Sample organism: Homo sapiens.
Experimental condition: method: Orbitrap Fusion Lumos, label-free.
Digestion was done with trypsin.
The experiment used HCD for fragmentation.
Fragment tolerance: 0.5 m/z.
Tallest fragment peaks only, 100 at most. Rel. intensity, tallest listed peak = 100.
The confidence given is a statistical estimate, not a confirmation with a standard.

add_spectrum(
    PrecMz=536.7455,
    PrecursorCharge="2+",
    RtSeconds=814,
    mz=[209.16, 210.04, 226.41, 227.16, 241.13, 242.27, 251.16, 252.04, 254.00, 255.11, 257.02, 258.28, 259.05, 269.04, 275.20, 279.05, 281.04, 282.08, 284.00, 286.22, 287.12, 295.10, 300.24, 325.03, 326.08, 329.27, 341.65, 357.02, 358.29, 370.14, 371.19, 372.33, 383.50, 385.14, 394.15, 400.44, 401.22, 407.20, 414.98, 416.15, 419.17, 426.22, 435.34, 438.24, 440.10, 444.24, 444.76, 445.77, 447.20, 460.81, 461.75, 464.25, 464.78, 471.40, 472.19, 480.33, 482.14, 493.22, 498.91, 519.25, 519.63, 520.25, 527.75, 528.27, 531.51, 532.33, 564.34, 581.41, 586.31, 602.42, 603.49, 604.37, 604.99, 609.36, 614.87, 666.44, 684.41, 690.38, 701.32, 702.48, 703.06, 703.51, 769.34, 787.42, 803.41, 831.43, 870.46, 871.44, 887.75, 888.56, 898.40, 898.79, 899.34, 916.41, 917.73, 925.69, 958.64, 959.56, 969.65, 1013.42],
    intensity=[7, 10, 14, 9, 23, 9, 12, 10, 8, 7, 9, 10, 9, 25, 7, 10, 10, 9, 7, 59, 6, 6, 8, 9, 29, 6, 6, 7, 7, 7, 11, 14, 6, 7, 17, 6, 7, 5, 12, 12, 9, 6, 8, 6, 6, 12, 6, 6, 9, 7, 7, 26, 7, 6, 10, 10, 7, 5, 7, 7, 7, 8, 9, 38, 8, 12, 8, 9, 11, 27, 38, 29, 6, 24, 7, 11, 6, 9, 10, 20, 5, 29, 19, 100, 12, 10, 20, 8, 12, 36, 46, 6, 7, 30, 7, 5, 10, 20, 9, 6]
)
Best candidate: REPPEGCER (high)
Formula: C42H69N15O16S
Precursor error: -0.3 ppm
Matched intensity: 29%
Cleavages seen: 8 of 8
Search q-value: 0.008
Observed mass: 1071.476 Da
Order taken from the database: none
Explained peaks: a2 (258.28); b2 (286.22); y3 (407.20); y4-NH3 (447.20); y4 (464.25); b4 (480.33); p-H2O^2 (527.75); b5 (609.36); b6 (666.44); y6 (690.38); b7 (769.34); y7 (787.42); a8 (870.46); b8 (898.40); y8 (916.41)